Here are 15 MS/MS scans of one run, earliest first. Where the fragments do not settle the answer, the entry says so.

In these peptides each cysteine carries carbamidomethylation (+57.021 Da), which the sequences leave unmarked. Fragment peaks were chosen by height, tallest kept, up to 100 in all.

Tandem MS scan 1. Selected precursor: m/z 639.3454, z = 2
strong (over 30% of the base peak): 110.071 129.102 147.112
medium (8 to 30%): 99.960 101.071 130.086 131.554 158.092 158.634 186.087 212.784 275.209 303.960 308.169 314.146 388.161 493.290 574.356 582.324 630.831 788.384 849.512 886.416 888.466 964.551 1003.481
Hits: {"NAQDFKEAVKK": 0.99}
Peak identities: 147.112 -> y1+ | 275.209 -> y2+ | 574.356 -> y5+ | 849.512 -> y7+ | 964.551 -> y8+ | 582.324 -> y10++ | 186.087 -> b2+ | 314.146 -> b3+ | 1003.481 -> b9+ | 129.102 -> y1-H2O+ | 130.086 -> y1-NH3+ | 886.416 -> b8-H2O+ | 158.092 -> a2+ | 630.831 -> precursor-NH3++ | 101.071 -> immonium Q

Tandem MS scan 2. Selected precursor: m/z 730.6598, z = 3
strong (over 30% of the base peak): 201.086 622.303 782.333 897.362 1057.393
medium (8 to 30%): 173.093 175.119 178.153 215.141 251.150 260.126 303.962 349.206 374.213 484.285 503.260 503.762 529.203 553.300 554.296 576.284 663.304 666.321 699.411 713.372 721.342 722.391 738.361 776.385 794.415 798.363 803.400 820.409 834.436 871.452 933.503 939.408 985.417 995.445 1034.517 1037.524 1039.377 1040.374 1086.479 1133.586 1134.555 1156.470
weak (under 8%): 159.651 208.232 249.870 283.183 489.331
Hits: {"AELKDKGEYVCDCGTDTTK": 0.90}
Peak identities: 349.206 -> y3+ | 622.303 -> y6+ | 782.333 -> y7+ | 897.362 -> y8+ | 1057.393 -> y9+ | 529.203 -> y9++ | 1156.470 -> y10+ | 995.445 -> y17++ | 201.086 -> b2+ | 871.452 -> b8+ | 1034.517 -> b9+ | 1133.586 -> b10+ | 1039.377 -> y9-H2O+ | 1040.374 -> y9-NH3+ | 173.093 -> a2+

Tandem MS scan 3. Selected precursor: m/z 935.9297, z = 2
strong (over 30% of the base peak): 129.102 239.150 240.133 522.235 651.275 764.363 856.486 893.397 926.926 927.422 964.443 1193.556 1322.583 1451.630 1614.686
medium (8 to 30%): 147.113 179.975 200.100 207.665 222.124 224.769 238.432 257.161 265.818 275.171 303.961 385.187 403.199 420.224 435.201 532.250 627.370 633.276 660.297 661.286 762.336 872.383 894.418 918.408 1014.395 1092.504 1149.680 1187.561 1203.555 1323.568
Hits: {"QKYEETQAELESCQK": 0.99}
Peak identities: 147.113 -> y1+ | 275.171 -> y2+ | 435.201 -> y3+ | 522.235 -> y4+ | 651.275 -> y5+ | 764.363 -> y6+ | 893.397 -> y7+ | 964.443 -> y8+ | 1092.504 -> y9+ | 1193.556 -> y10+ | 1322.583 -> y11+ | 1451.630 -> y12+ | 1614.686 -> y13+ | 257.161 -> b2+ | 420.224 -> b3+ | 129.102 -> y1-H2O+ | 633.276 -> y5-H2O+ | 239.150 -> b2-H2O+ | 240.133 -> b2-NH3+ | 403.199 -> b3-NH3+ | 660.297 -> b5-H2O+ | 661.286 -> b5-NH3+ | 762.336 -> b6-NH3+ | 1203.555 -> b10-NH3+ | 926.926 -> precursor-H2O++ | 927.422 -> precursor-NH3++

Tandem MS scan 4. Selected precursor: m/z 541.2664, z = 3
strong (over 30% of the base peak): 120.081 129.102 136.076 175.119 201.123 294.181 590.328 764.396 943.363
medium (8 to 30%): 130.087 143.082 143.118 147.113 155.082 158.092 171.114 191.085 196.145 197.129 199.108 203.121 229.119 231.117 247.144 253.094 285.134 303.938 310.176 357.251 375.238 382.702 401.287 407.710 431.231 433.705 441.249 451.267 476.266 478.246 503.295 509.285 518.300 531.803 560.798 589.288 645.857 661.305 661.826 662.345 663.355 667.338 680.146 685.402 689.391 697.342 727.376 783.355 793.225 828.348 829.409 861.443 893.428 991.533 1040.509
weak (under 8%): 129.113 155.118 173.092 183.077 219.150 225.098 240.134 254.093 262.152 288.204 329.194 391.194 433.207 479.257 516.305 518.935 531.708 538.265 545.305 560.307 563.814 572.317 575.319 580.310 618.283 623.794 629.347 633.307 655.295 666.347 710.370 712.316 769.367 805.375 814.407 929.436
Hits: {"DIASDYKYKEAYR": 0.99}
Peak identities: 175.119 -> y1+ | 538.265 -> y4+ | 666.347 -> y5+ | 829.409 -> y6+ | 479.257 -> y7++ | 560.798 -> y8++ | 661.826 -> y10++ | 697.342 -> y11++ | 229.119 -> b2+ | 158.092 -> y1-NH3+ | 201.123 -> a2+ | 129.113 -> immonium R | 136.076 -> immonium Y

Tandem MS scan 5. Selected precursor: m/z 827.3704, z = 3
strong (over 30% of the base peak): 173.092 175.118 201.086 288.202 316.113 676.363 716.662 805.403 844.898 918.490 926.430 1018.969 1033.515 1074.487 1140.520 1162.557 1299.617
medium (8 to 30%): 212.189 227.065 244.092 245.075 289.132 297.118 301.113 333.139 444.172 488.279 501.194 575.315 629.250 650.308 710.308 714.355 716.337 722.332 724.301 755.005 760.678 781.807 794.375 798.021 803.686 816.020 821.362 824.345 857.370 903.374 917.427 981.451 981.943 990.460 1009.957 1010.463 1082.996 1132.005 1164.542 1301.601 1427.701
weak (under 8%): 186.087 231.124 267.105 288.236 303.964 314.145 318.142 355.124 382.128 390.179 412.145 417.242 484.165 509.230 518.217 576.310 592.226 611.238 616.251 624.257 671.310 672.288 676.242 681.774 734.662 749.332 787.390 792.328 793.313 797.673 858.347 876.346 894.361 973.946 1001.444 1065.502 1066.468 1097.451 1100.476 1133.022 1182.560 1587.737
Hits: {"AEDQGQYTCKHEDLETSAELR": 0.99}
Peak identities: 175.118 -> y1+ | 288.202 -> y2+ | 417.242 -> y3+ | 488.279 -> y4+ | 575.315 -> y5+ | 676.363 -> y6+ | 805.403 -> y7+ | 918.490 -> y8+ | 1033.515 -> y9+ | 1162.557 -> y10+ | 1299.617 -> y11+ | 650.308 -> y11++ | 1427.701 -> y12+ | 714.355 -> y12++ | 1587.737 -> y13+ | 794.375 -> y13++ | 844.898 -> y14++ | 926.430 -> y15++ | 990.460 -> y16++ | 1018.969 -> y17++ | 1082.996 -> y18++ | 722.332 -> y18+++ | 1140.520 -> y19++ | 760.678 -> y19+++ | 803.686 -> y20+++ | 201.086 -> b2+ | 316.113 -> b3+ | 444.172 -> b4+ | 501.194 -> b5+ | 629.250 -> b6+ | 724.301 -> b12++ | 781.807 -> b13++ | 787.390 -> y7-H2O+ | 917.427 -> y15-H2O++ | 981.451 -> y16-H2O++ | 981.943 -> y16-NH3++ | 1009.957 -> y17-H2O++ | 1010.463 -> y17-NH3++ | 1074.487 -> y18-NH3++ | 1132.005 -> y19-NH3++ | 484.165 -> b5-NH3+ | 611.238 -> b6-H2O+ | 876.346 -> b8-NH3+ | 894.361 -> b15-NH3++ | 173.092 -> a2+ | 821.362 -> precursor-H2O+++ | 186.087 -> int. QG | 227.065 -> int. ED-H2O | 244.092 -> int. DQ | 245.075 -> int. ED | 289.132 -> int. CK | 301.113 -> int. DQG | 314.145 -> int. QGQ | 390.179 -> int. TCK

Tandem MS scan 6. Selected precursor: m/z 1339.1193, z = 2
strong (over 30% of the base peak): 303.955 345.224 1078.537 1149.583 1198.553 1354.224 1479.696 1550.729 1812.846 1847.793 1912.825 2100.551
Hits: {"LKDSGTYTCTASNEAGSSSSSAAVAVR": 0.60}
Peak identities: 345.224 -> y3+ | 1078.537 -> y12+ | 1149.583 -> y13+ | 1479.696 -> y16+ | 1550.729 -> y17+ | 1198.553 -> b11+

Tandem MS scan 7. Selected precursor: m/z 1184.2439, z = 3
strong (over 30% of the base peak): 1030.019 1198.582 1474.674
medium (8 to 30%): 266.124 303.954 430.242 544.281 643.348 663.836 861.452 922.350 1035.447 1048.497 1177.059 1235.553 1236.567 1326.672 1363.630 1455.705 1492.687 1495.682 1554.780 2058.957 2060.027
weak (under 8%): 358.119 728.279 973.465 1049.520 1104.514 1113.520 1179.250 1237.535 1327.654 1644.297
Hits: {"AGHSQCSGHLTVKEPPYFVEKPQSQDVNPGTR": 0.90}
Peak identities: 430.242 -> y4+ | 544.281 -> y5+ | 643.348 -> y6+ | 973.465 -> y9+ | 1198.582 -> y11+ | 1326.672 -> y12+ | 663.836 -> y12++ | 1455.705 -> y13+ | 1554.780 -> y14+ | 1030.019 -> y18++ | 266.124 -> b3+ | 728.279 -> b7+ | 922.350 -> b9+ | 1035.447 -> b10+ | 1235.553 -> b12+ | 1363.630 -> b13+ | 1492.687 -> b14+ | 1048.497 -> b19++ | 1177.059 -> b21++ | 1474.674 -> b14-H2O+ | 1104.514 -> b20-NH3++ | 1495.682 -> b27-NH3++ | 1236.567 -> b12+ iso1

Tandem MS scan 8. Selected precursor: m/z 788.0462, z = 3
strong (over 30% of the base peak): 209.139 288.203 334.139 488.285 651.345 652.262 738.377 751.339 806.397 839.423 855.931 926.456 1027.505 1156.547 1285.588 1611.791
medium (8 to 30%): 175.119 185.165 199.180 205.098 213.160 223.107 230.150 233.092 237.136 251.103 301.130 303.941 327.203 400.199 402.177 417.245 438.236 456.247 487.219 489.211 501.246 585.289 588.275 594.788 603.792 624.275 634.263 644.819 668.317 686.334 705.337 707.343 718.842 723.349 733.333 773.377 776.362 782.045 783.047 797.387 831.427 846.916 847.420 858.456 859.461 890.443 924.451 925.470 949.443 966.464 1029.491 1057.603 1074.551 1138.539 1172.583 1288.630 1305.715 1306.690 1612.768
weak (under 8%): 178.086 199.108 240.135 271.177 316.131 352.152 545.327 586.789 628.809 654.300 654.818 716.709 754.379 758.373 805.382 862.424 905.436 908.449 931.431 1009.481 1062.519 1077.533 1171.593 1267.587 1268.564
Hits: {"YSTYHVPTKEETSTSYAELR": 0.99}
Peak identities: 175.119 -> y1+ | 288.203 -> y2+ | 417.245 -> y3+ | 488.285 -> y4+ | 651.345 -> y5+ | 738.377 -> y6+ | 839.423 -> y7+ | 926.456 -> y8+ | 1027.505 -> y9+ | 1156.547 -> y10+ | 1285.588 -> y11+ | 707.343 -> y12++ | 1611.791 -> y14+ | 806.397 -> y14++ | 855.931 -> y15++ | 924.451 -> y16++ | 251.103 -> b2+ | 352.152 -> b3+ | 652.262 -> b5+ | 751.339 -> b6+ | 949.443 -> b8+ | 1077.533 -> b9+ | 603.792 -> b10++ | 668.317 -> b11++ | 718.842 -> b12++ | 271.177 -> y2-NH3+ | 908.449 -> y8-H2O+ | 1009.481 -> y9-H2O+ | 1138.539 -> y10-H2O+ | 1267.587 -> y11-H2O+ | 1268.564 -> y11-NH3+ | 797.387 -> y14-H2O++ | 846.916 -> y15-H2O++ | 847.420 -> y15-NH3++ | 233.092 -> b2-H2O+ | 334.139 -> b3-H2O+ | 634.263 -> b5-H2O+ | 733.333 -> b6-H2O+ | 931.431 -> b8-H2O+ | 594.788 -> b10-H2O++ | 223.107 -> a2+ | 624.275 -> a5+ | 723.349 -> a6+ | 782.045 -> precursor-H2O+++ | 199.108 -> int. PT | 209.139 -> int. HV-CO | 230.150 -> int. TK | 237.136 -> int. HV | 301.130 -> int. YH | 327.203 -> int. PTK | 400.199 -> int. YHV | 402.177 -> int. TYH | 456.247 -> int. PTKE | 489.211 -> int. STYH | 501.246 -> int. TYHV | 585.289 -> int. PTKEE | 686.334 -> int. PTKEET

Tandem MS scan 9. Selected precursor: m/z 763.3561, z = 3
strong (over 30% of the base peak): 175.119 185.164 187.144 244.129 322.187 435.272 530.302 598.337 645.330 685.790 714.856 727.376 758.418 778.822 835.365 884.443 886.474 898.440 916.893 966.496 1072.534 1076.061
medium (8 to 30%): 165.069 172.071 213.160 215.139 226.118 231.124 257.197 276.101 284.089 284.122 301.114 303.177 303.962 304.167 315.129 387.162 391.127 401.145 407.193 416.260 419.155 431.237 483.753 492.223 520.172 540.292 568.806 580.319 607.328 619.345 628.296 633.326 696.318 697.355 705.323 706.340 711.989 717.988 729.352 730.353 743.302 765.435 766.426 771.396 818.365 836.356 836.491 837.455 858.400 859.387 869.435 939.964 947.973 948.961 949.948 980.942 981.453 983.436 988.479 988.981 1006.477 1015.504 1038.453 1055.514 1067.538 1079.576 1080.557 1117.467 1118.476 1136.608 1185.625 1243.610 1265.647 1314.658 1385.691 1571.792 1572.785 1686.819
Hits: {"VIDKYLADGGSADTCDEFRR": 0.99}
Peak identities: 175.119 -> y1+ | 607.328 -> y4+ | 304.167 -> y4++ | 983.436 -> y7+ | 492.223 -> y7++ | 685.790 -> y12++ | 743.302 -> y13++ | 778.822 -> y14++ | 835.365 -> y15++ | 916.893 -> y16++ | 980.942 -> y17++ | 1038.453 -> y18++ | 213.160 -> b2+ | 619.345 -> b5+ | 705.323 -> y5-NH3+ | 1015.504 -> b10-NH3+ | 185.164 -> a2+ | 301.114 -> int. ADGG | 407.193 -> int. DKY

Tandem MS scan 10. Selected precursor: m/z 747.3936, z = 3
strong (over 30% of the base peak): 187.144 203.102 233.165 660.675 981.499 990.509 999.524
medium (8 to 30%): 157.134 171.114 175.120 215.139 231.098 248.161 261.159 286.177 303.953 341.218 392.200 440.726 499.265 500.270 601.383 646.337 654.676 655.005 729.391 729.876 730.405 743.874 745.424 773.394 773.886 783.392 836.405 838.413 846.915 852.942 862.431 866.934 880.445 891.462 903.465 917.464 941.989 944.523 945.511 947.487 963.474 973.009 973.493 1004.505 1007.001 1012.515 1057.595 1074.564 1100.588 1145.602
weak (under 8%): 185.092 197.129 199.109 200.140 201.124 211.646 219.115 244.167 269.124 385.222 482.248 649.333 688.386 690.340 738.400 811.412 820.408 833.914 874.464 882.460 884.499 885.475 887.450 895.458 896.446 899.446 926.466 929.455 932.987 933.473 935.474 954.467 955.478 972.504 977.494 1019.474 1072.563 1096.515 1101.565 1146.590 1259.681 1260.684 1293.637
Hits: {"FLPTGYRLPVDTPHFNHTK": 0.99}
Peak identities: 248.161 -> y2+ | 385.222 -> y3+ | 499.265 -> y4+ | 646.337 -> y5+ | 783.392 -> y6+ | 392.200 -> y6++ | 880.445 -> y7+ | 440.726 -> y7++ | 981.499 -> y8+ | 1096.515 -> y9+ | 891.462 -> y15++ | 941.989 -> y16++ | 990.509 -> y17++ | 660.675 -> y17+++ | 261.159 -> b2+ | 1259.681 -> b11+ | 729.391 -> b13++ | 862.431 -> y7-H2O+ | 963.474 -> y8-H2O+ | 482.248 -> y8-H2O++ | 882.460 -> y15-H2O++ | 932.987 -> y16-H2O++ | 933.473 -> y16-NH3++ | 233.165 -> a2+ | 1260.684 -> b11+ iso1

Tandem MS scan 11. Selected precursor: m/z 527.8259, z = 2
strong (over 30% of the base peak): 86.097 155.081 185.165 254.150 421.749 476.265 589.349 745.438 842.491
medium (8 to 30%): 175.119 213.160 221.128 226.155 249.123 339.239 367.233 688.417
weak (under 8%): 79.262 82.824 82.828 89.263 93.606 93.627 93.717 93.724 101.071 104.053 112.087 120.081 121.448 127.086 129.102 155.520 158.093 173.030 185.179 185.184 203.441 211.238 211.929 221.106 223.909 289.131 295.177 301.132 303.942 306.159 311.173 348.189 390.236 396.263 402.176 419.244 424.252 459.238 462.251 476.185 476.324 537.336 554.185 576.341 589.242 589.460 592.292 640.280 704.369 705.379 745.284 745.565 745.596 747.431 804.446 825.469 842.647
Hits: {"IVPGVIGLMR": 0.99}
Peak identities: 175.119 -> y1+ | 306.159 -> y2+ | 419.244 -> y3+ | 476.265 -> y4+ | 589.349 -> y5+ | 295.177 -> y5++ | 688.417 -> y6+ | 745.438 -> y7+ | 842.491 -> y8+ | 421.749 -> y8++ | 213.160 -> b2+ | 367.233 -> b4+ | 158.093 -> y1-NH3+ | 289.131 -> y2-NH3+ | 459.238 -> y4-NH3+ | 825.469 -> y8-NH3+ | 185.165 -> a2+ | 339.239 -> a4+ | 127.086 -> int. PG-CO | 155.081 -> int. PG | 254.150 -> int. VPG | 424.252 -> int. PGVIG | 537.336 -> int. PGVIGL | 86.097 -> immonium L/I | 104.053 -> immonium M | 112.087 -> immonium R-NH3

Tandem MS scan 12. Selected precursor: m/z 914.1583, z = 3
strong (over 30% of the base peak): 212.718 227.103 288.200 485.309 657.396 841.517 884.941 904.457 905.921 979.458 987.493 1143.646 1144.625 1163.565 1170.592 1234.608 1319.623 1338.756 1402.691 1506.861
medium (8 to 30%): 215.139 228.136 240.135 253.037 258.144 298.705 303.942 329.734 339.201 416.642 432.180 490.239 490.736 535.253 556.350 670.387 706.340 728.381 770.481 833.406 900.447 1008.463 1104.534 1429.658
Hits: {"KGPTAFTEM(+15.99)LAAPAPESALAITAPIQK": 0.90}
Peak identities: 485.309 -> y4+ | 556.350 -> y5+ | 657.396 -> y6+ | 770.481 -> y7+ | 841.517 -> y8+ | 1338.756 -> y13+ | 1506.861 -> y15+ | 228.136 -> b5++ | 979.458 -> b9+ | 490.239 -> b9++ | 1163.565 -> b11+ | 1234.608 -> b12+ | 1402.691 -> b14+ | 258.144 -> y2-NH3+ | 1170.592 -> y23-NH3++ | 884.941 -> b18-H2O++ | 215.139 -> int. IT | 227.103 -> int. PE | 240.135 -> int. AAP | 339.201 -> int. PIQ | 490.736 -> b9++ iso1

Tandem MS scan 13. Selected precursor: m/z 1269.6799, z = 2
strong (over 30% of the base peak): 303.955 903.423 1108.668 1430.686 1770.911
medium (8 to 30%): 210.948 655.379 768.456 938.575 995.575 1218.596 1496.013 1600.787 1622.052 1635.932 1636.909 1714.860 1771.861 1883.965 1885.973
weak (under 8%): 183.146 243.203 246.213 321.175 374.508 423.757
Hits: {"VKAENIIGLGLPDTTIPIECQEK": 0.90}
Peak identities: 903.423 -> y7+ | 1218.596 -> y10+ | 1430.686 -> y12+ | 1600.787 -> y14+ | 1770.911 -> y16+ | 1883.965 -> y17+ | 655.379 -> b6+ | 768.456 -> b7+ | 938.575 -> b9+ | 995.575 -> b10+ | 1108.668 -> b11+ | 1635.932 -> b16+

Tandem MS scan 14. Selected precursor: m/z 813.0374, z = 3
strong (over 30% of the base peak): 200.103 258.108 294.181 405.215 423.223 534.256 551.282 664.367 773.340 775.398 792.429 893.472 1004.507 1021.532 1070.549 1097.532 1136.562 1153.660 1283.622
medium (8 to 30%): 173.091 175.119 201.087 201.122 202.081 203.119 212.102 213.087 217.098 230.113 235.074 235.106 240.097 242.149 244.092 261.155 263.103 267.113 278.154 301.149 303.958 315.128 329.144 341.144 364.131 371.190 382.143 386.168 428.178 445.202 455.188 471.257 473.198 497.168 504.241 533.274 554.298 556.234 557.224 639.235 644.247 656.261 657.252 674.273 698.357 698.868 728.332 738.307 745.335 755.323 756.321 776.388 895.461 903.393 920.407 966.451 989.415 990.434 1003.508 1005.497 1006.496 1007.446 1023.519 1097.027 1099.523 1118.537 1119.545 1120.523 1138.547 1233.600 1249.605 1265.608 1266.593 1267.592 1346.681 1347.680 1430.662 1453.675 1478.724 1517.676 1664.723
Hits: {"AGAEGSSNVFSM(+15.99)FDQTQIQEFK": 0.99}
Peak identities: 294.181 -> y2+ | 423.223 -> y3+ | 551.282 -> y4+ | 664.367 -> y5+ | 792.429 -> y6+ | 893.472 -> y7+ | 1021.532 -> y8+ | 1136.562 -> y9+ | 1283.622 -> y10+ | 1430.662 -> y11+ | 1517.676 -> y12+ | 200.103 -> b3+ | 329.144 -> b4+ | 386.168 -> b5+ | 473.198 -> b6+ | 674.273 -> b8+ | 773.340 -> b9+ | 920.407 -> b10+ | 1007.446 -> b11+ | 405.215 -> y3-H2O+ | 533.274 -> y4-H2O+ | 534.256 -> y4-NH3+ | 775.398 -> y6-NH3+ | 1003.508 -> y8-H2O+ | 1004.507 -> y8-NH3+ | 1118.537 -> y9-H2O+ | 1119.545 -> y9-NH3+ | 1265.608 -> y10-H2O+ | 1266.593 -> y10-NH3+ | 455.188 -> b6-H2O+ | 656.261 -> b8-H2O+ | 657.252 -> b8-NH3+ | 755.323 -> b9-H2O+ | 756.321 -> b9-NH3+ | 903.393 -> b10-NH3+ | 301.149 -> a4+ | 445.202 -> a6+ | 173.091 -> int. AE-CO | 201.087 -> int. AE | 202.081 -> int. SN | 212.102 -> int. QT-H2O | 217.098 -> int. FS-H2O | 230.113 -> int. QT | 235.074 -> int. SM(+15.99) | 235.106 -> int. FS | 240.097 -> int. QE-H2O | 242.149 -> int. QI | 244.092 -> int. DQ | 258.108 -> int. QE | 263.103 -> int. FD | 315.128 -> int. GAEG | 364.131 -> int. FSM(+15.99)-H2O | 371.190 -> int. IQE | 382.143 -> int. FSM(+15.99) | 471.257 -> int. QTQI | 497.168 -> int. SM(+15.99)FD | 1267.592 -> y10-NH3+ iso1

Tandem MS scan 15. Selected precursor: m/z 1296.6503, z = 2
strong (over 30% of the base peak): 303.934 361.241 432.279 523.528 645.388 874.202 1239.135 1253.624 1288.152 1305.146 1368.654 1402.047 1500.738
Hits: {"DGVLLRDDENLQMSFVDNVATLK": 0.60}
Peak identities: 361.241 -> y3+ | 432.279 -> y4+ | 645.388 -> y6+ | 1239.135 -> y22++ | 1368.654 -> b12+ | 1288.152 -> precursor-NH3++

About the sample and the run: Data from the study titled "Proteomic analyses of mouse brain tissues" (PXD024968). Species sampled: Mus musculus. The peptides come from proteins digested with trypsin. Spectra were acquired by HCD fragmentation; the instrument was Q Exactive HF.